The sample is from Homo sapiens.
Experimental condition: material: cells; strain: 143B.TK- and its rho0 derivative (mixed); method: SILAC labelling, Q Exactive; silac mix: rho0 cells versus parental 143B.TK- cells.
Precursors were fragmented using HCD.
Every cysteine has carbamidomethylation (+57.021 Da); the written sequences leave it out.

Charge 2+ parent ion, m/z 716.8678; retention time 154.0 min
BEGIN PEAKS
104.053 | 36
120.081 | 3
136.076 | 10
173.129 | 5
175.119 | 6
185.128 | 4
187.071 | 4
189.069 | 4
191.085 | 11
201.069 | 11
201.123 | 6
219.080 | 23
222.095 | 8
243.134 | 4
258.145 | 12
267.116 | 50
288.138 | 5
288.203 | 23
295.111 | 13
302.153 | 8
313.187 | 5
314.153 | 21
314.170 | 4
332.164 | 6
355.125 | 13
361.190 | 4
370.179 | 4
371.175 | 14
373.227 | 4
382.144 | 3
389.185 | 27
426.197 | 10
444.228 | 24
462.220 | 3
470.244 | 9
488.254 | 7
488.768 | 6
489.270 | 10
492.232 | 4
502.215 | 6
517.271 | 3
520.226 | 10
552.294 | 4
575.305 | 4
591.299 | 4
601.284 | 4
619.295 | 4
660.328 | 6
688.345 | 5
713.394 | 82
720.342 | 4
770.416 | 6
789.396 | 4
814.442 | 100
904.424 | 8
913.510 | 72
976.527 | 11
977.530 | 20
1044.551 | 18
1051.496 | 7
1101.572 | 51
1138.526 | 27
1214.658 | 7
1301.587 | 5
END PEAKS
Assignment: MSLGMVTPVNDLR (confidence 99%)
Mods: none
Formula: C60H105N17O19S2
Precursor mass error: -0.3 ppm
Share of listed intensity explained: 67%
Backbone bonds with an ion: 9 of 12
Source protein: Alpha-adducin (ADD1, P35611)
Residues: 119-131
Identified fragments:
BEGIN PEAKS
104.053 | 36 [imm. M]
120.081 | 3 [unassigned]
136.076 | 10 [unassigned]
173.129 | 5 [internal-SL-CO]
175.119 | 6 [y1]
185.128 | 4 [unassigned]
187.071 | 4 [unassigned]
189.069 | 4 [internal-GM]
191.085 | 11 [a2]
201.069 | 11 [b2-H2O]
201.123 | 6 [internal-SL]
219.080 | 23 [b2]
222.095 | 8 [unassigned]
243.134 | 4 [unassigned]
258.145 | 12 [internal-SLG]
267.116 | 50 [unassigned]
288.138 | 5 [internal-GMV]
288.203 | 23 [y2]
295.111 | 13 [unassigned]
302.153 | 8 [internal-LGM]
313.187 | 5 [unassigned]
314.153 | 21 [b3-H2O]
314.170 | 4 [unassigned]
332.164 | 6 [b3]
355.125 | 13 [unassigned]
361.190 | 4 [a4]
370.179 | 4 [unassigned]
371.175 | 14 [b4-H2O]
373.227 | 4 [unassigned]
382.144 | 3 [unassigned]
389.185 | 27 [b4]
426.197 | 10 [internal-PVND]
444.228 | 24 [unassigned]
462.220 | 3 [unassigned]
470.244 | 9 [unassigned]
488.254 | 7 [unassigned]
488.768 | 6 [unassigned]
489.270 | 10 [unassigned]
492.232 | 4 [a5]
502.215 | 6 [b5-H2O]
517.271 | 3 [y4]
520.226 | 10 [b5]
552.294 | 4 [unassigned]
575.305 | 4 [unassigned]
591.299 | 4 [a6]
601.284 | 4 [b6-H2O]
619.295 | 4 [b6]
660.328 | 6 [unassigned]
688.345 | 5 [unassigned]
713.394 | 82 [y6]
720.342 | 4 [b7]
770.416 | 6 [unassigned]
789.396 | 4 [unassigned]
814.442 | 100 [y7]
904.424 | 8 [unassigned]
913.510 | 72 [y8]
976.527 | 11 [unassigned]
977.530 | 20 [unassigned]
1044.551 | 18 [y9]
1051.496 | 7 [unassigned]
1101.572 | 51 [y10]
1138.526 | 27 [unassigned]
1214.658 | 7 [y11]
1301.587 | 5 [unassigned]
END PEAKS
Further peaks fit a co-eluting peptide: MYSFDDVLEEGK (2+), giving 295.111 -> b2, 382.144 -> b3, 462.220 -> y4, 575.305 -> y5, 789.396 -> y7, 904.424 -> y8, 1051.496 -> y9, 1138.526 -> y10, 1301.587 -> y11